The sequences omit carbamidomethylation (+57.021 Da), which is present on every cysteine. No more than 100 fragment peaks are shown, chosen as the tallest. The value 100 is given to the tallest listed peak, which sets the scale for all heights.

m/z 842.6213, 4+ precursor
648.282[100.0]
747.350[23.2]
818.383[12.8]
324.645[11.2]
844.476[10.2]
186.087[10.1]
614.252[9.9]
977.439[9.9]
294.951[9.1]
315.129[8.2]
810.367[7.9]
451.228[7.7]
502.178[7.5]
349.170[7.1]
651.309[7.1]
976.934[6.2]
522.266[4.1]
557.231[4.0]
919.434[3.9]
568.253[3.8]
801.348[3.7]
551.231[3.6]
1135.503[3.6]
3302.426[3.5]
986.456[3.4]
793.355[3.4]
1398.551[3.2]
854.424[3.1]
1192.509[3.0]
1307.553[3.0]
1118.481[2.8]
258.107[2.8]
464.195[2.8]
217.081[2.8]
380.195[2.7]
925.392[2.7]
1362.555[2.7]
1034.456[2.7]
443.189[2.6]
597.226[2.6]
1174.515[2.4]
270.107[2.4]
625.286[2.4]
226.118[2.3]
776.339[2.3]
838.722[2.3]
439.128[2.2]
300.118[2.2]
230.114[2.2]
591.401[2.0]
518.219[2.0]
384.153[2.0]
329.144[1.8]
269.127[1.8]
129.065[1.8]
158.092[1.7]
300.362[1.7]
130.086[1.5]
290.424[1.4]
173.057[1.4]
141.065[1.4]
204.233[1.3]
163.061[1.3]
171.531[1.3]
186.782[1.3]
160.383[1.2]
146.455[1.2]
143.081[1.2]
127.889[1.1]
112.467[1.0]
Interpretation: NAEQNGPVDGQGDNPGPQAAEQGTDTAVPSDSDK selected as M+1
Estimated confidence: 0.85
Modifications: none; Elemental formula: C134H208N42O60; Bonds covered: 16 of 33; Precursor neutral mass: 3366.456 Da (M+1 peak); Order not fixed by the main ion series: N1-A2, P7-V8, G10-G23, S32-K34
Peaks accounted for: y6 = 648.282; y7 = 747.350; y8 = 818.383; y6++ = 324.645; b2 = 186.087; b6 = 614.252; y20-NH3++ = 977.439; b3 = 315.129; b8 = 810.367; internal PGPQA = 451.228; internal PSDSD = 502.178; y3 = 349.170; y20-H2O++ = 976.934; internal PGPQAA = 522.266; b5 = 557.231; y9 = 919.434; y11++ = 568.253; y8-NH3 = 801.348; y5 = 551.231; y11 = 1135.503; b8-NH3 = 793.355; y11-NH3 = 1118.481; internal EQ = 258.107; y4 = 464.195; internal TD = 217.081; internal PGPQ = 380.195; b9 = 925.392; y10 = 1034.456; b4 = 443.189; b6-NH3 = 597.226; y12-H2O = 1174.515; internal PQ = 226.118; internal PSD = 300.118; internal EQ-CO = 230.114; internal GDNP = 384.153; internal AEQ = 329.144; a2 = 158.092; y1-NH3 = 130.086; internal AA = 143.081

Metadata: Organism(s): Homo sapiens. The peptides result from digestion with trypsin. Ions fragmented via HCD.